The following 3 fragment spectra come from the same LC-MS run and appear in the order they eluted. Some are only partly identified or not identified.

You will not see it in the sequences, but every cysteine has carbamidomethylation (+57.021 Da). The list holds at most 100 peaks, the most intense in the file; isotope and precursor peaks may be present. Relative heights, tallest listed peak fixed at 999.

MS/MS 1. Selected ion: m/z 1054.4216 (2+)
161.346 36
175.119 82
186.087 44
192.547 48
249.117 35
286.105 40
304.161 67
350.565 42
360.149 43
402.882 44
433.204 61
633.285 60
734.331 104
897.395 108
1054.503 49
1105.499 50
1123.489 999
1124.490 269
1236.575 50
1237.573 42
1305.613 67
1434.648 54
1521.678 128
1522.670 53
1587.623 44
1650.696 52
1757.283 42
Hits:
1. SSGQESES[Phospho]IPEYTAEEER, 0.80
2. SSGQES[Phospho]ESIPEYTAEEER, 0.20
The peaks do not settle the modification site.
Organism: Mus musculus
Measured neutral mass: 2106.829 Da
Peak identities, assuming the first: y1 175.119, int(GQ) 186.087, y2 304.161, b4 360.149, y3 433.204, y5 633.285, y6 734.331, y7 897.395, y9 1123.489, y9 M+1 1124.490, y10 1236.575, y10 M+1 1237.573, y12-H3PO4 1434.648, y13-H3PO4 1521.678, y13-H3PO4 M+1 1522.670

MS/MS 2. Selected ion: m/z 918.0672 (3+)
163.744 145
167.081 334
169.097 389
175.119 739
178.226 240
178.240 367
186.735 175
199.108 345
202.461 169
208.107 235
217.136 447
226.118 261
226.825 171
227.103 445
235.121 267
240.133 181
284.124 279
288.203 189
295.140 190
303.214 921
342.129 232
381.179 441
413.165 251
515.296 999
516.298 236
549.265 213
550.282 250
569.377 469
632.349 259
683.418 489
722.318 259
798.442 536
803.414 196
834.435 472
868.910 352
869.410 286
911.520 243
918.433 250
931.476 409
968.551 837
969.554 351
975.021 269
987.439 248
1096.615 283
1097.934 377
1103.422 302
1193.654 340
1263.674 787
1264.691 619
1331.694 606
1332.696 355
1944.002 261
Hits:
1. TQAQHSS[Phospho]PGEMASS[Phospho]PQGLDNPALLR, 0.30
2. TQAQHSS[Phospho]PGEMAS[Phospho]SPQGLDNPALLR, 0.15
3. T[Phospho]QAQHSSPGEMASS[Phospho]PQGLDNPALLR, 0.15
4. TQAQHS[Phospho]SPGEMASS[Phospho]PQGLDNPALLR, 0.10
The peaks do not settle the modification site.
Measured neutral mass: 2751.180 Da
Peak identities, assuming the first: y1 175.119, b3-NH3 284.124, y2 288.203, y5 569.377, y6 683.418, b7-H3PO4 722.318, y7 798.442, y8 911.520, y9 968.551, y9 M+1 969.554, y10 1096.615, b10 1103.422, y11 1193.654

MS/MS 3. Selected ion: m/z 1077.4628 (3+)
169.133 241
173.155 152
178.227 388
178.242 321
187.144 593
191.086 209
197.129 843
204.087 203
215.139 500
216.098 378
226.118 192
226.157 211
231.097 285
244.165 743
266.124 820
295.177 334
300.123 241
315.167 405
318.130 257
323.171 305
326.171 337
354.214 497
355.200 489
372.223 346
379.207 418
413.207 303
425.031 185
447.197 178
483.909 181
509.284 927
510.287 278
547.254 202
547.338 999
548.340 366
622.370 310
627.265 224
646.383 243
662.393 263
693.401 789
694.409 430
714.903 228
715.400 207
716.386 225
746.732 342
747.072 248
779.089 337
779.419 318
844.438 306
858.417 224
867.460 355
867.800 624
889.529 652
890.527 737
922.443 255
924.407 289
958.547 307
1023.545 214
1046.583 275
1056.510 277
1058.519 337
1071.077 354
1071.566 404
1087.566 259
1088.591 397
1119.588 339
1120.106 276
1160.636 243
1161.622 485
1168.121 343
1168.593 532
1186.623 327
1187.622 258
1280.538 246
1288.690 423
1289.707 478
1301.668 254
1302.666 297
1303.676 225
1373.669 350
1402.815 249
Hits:
1. LTESMTNVLEGDS[Phospho]MDQDVES[Phospho]PVAIHQPK, 0.30
2. LTESMT[Phospho]NVLEGDSMDQDVES[Phospho]PVAIHQPK, 0.30
3. LTES[Phospho]MTNVLEGDSMDQDVES[Phospho]PVAIHQPK, 0.25
The peaks do not settle the modification site.
Organism: Mus musculus
Measured neutral mass: 3229.367 Da
Peak identities, assuming the first: a2 187.144, b2-H2O 197.129, b2 215.139, y2-H2O 226.157, y2 244.165, int(TNV) 315.167, int(TES) 318.130, b3-H2O 326.171, y3-H2O 354.214, y3-NH3 355.200, y3 372.223, int(IHQ) 379.207, b4-H2O 413.207, y4 509.284, y4 M+1 510.287, y5 622.370, y6 693.401, y6 M+1 694.409, b8-H2O 858.417, y8 889.529, y8 M+1 890.527, y9-H3PO4 958.547, y9 1056.510, y12-H3PO4 1301.668, y12-H3PO4 M+1 1302.666, y12-H3PO4 M+2 1303.676

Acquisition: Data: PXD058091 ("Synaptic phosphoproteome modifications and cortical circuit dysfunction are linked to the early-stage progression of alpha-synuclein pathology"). The sample was sourced from Mus musculus. Recorded for this sample: strain: C57; material: sensorimotor cortex homogenate; treatment: alpha-synuclein preformed fibrils; time: 3 months post-injection; extract: phosphopeptide enrichment (PolyMAC). Protease used: trypsin. Mass spectrometer: Orbitrap Fusion Lumos. Fragmentation method: HCD.